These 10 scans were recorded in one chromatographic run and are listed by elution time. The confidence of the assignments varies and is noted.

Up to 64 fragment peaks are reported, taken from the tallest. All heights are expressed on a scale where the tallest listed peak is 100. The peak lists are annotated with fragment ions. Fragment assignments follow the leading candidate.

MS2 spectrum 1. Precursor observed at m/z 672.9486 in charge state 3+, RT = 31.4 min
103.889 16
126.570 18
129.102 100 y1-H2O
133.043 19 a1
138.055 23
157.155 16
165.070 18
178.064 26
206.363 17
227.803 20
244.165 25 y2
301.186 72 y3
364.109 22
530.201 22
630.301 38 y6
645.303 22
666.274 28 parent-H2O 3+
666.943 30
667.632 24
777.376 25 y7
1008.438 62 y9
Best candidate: C(cam)C(cam)KADDKEAC(cam)FAEEGPK via the M+2 peak, 0.90
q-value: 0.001
Precursor neutral mass: 2015.824 Da (M+2 peak)
Residues whose order the peaks leave open: C1-E8, A9-C10, A12-E14, P16-K17

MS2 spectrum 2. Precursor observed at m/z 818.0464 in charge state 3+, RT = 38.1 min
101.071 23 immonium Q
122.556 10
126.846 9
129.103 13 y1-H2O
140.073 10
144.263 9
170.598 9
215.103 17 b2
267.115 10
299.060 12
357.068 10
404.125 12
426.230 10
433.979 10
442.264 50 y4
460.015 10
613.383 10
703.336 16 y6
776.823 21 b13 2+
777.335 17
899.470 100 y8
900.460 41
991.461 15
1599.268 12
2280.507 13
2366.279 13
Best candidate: VDQQGKPHC(cam)VC(cam)QDPVTC(cam)PPTK via the M+1 peak, 0.60
Precursor neutral mass: 2451.117 Da (M+1 peak)

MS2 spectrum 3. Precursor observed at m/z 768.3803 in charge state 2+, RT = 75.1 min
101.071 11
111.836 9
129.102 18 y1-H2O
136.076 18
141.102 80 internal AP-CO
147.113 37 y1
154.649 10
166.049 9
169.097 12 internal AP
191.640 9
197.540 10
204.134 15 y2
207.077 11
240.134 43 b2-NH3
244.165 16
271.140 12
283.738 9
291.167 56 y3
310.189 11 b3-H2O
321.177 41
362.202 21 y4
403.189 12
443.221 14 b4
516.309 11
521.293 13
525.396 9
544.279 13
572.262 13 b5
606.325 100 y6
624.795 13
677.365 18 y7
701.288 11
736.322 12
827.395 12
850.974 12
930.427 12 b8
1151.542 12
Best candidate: K(cam)AADETWAPFASGK, 0.70; or KAAD(cam)ETWAPFASGK, 0.05
Precursor neutral mass: 1534.746 Da

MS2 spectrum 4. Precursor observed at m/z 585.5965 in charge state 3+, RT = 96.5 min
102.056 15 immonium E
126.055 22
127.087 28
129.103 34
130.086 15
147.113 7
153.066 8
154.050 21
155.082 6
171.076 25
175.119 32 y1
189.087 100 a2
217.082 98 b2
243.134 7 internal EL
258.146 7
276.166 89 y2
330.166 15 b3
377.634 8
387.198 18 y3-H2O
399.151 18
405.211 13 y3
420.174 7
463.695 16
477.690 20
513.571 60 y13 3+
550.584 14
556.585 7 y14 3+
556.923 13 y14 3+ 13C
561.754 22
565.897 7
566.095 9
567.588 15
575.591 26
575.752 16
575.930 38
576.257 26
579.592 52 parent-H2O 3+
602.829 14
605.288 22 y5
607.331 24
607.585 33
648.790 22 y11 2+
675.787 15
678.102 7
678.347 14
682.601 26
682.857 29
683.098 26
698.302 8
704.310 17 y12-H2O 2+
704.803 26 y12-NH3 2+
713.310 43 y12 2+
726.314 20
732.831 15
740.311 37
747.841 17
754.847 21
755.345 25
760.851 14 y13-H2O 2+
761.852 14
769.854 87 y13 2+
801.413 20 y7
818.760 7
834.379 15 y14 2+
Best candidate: SELEEQLSPVAEETR and a calcium ion in place of two protons (+37.947 Da), position not fixed by the fragments, 0.90
From protein: Apolipoprotein E (APOE, Q28502)
Precursor neutral mass: 1753.768 Da

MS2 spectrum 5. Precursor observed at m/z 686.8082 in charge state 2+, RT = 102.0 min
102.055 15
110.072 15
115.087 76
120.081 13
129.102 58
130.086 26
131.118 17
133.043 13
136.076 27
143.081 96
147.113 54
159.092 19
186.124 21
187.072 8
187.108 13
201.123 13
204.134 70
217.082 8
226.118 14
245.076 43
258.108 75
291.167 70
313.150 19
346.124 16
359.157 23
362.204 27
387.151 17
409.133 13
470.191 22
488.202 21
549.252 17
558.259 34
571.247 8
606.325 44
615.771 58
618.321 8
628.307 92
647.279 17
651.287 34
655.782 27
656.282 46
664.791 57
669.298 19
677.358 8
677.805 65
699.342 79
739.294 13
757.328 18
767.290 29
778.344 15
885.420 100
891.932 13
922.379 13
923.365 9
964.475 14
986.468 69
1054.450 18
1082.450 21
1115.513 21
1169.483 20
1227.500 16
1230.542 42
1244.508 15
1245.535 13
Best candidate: unassigned
Precursor neutral mass: 1371.602 Da

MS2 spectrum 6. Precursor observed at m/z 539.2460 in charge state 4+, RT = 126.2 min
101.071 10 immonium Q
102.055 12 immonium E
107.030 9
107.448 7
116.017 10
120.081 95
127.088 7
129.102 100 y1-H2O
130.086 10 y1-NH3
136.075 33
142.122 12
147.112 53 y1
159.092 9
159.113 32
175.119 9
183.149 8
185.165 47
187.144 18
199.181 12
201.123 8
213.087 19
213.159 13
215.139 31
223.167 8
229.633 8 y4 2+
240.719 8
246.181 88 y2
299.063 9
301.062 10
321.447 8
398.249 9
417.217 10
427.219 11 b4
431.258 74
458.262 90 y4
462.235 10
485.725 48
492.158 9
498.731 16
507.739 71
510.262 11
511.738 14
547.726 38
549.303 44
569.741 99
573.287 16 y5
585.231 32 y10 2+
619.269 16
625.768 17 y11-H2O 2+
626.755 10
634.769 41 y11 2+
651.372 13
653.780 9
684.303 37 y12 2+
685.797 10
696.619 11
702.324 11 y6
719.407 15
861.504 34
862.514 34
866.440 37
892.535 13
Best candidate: TPEVTC(cam)VVVDVSQEDPDVK and a calcium ion in place of two protons (+37.947 Da), position not fixed by the fragments, 0.90
Precursor neutral mass: 2152.955 Da

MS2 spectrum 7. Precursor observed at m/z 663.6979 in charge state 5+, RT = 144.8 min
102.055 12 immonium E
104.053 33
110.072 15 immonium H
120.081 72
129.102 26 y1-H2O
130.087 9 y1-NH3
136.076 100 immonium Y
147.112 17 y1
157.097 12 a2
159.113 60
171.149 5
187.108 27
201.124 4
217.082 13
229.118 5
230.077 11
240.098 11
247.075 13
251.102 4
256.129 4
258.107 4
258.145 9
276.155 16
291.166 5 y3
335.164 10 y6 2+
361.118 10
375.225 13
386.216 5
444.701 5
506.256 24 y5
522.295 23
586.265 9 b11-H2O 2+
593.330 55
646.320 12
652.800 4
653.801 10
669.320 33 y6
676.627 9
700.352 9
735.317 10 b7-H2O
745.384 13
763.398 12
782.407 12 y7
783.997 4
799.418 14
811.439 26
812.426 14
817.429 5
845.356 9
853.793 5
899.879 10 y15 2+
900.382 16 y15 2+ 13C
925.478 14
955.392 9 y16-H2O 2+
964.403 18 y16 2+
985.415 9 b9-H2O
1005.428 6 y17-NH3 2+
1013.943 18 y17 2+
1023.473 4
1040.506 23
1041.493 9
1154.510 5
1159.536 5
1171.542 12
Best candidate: SPHWGSTYSVSVVETDYDHYALLYSQGSK plus a calcium ion in place of two protons (+37.947 Da), site not determined, 0.40
Precursor neutral mass: 3313.453 Da

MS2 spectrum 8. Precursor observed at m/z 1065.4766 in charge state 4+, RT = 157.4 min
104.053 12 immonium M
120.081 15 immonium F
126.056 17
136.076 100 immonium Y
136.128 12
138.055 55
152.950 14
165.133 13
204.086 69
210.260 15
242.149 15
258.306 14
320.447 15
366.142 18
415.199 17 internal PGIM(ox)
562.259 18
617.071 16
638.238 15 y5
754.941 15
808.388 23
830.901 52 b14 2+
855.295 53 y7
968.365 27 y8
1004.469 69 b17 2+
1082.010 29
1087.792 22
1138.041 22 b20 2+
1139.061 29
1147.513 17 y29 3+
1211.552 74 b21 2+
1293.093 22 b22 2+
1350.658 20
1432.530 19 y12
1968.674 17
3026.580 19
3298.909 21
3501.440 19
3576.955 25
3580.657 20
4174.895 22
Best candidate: TNTFRPTMPEEVTRPSYPGIM(ox)YLQSDFDLGC(cam)TC(cam)DDK via the M+1 peak, 0.70; or TNTFRPTMPEEVTRPSYP(ox)GIMYLQSDFDLGC(cam)TC(cam)DDK via the M+1 peak, 0.15
From protein: Autotaxin (ENPP2, F6YGP1)
Precursor neutral mass: 4257.877 Da (M+1 peak)

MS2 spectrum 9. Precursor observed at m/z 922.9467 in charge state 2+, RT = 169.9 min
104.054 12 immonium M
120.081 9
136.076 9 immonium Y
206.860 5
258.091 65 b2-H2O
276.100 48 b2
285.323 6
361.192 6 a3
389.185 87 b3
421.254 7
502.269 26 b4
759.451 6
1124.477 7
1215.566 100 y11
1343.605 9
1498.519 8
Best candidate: (carb)-TMLLQPGESLGSYSYR, 0.40
Precursor neutral mass: 1843.879 Da

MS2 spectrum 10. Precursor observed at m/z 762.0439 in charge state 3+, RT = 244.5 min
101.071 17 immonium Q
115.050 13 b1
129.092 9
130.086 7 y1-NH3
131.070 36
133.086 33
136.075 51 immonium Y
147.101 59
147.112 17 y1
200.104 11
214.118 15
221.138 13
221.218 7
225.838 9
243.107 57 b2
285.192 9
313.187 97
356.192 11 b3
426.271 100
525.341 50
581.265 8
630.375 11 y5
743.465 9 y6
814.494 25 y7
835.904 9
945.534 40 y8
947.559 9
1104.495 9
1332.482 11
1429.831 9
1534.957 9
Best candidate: (carb)-AQLSNDFDEYIMAIEQIIK, 0.40
Precursor neutral mass: 2283.110 Da

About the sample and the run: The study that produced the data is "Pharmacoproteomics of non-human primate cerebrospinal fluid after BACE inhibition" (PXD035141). The sample under study is from Macaca mulatta. Sample conditions: material: cerebrospinal fluid. Protein cleavage by trypsin. Note that the data were acquired on Q Exactive with HCD fragmentation.